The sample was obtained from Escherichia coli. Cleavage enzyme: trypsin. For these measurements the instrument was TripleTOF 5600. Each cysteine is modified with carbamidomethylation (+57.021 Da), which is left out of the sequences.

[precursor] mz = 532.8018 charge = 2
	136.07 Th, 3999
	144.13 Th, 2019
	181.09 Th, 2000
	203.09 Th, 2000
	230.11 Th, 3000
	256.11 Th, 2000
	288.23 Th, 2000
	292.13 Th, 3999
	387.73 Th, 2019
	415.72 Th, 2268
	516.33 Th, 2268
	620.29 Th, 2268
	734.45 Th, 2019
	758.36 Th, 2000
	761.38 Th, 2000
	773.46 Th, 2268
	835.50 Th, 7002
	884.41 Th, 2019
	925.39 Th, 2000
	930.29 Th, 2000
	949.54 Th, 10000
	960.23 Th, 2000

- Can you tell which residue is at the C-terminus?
  Lysine, i.e. K.

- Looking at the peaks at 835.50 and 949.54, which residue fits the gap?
  The gap is 114.04, which matches asparagine (N), residue mass 114.04.

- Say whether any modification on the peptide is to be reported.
  Yes. Modification entry: dimethylation on the N-terminus and dimethylation on K9.

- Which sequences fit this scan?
  [Dimethyl]-SNTFVAELK[Dimethyl], very likely, 90%

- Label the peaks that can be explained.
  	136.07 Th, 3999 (n/a)
	144.13 Th, 2019 (n/a)
	181.09 Th, 2000 (n/a)
	203.09 Th, 2000 (n/a)
	230.11 Th, 3000 (b2)
	256.11 Th, 2000 (n/a)
	288.23 Th, 2000 (y2)
	292.13 Th, 3999 (n/a)
	387.73 Th, 2019 (n/a)
	415.72 Th, 2268 (n/a)
	516.33 Th, 2268 (n/a)
	620.29 Th, 2268 (n/a)
	734.45 Th, 2019 (y6)
	758.36 Th, 2000 (n/a)
	761.38 Th, 2000 (n/a)
	773.46 Th, 2268 (n/a)
	835.50 Th, 7002 (y7)
	884.41 Th, 2019 (n/a)
	925.39 Th, 2000 (n/a)
	930.29 Th, 2000 (n/a)
	949.54 Th, 10000 (y8)
	960.23 Th, 2000 (n/a)

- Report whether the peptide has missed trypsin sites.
  Missed cleavages: none.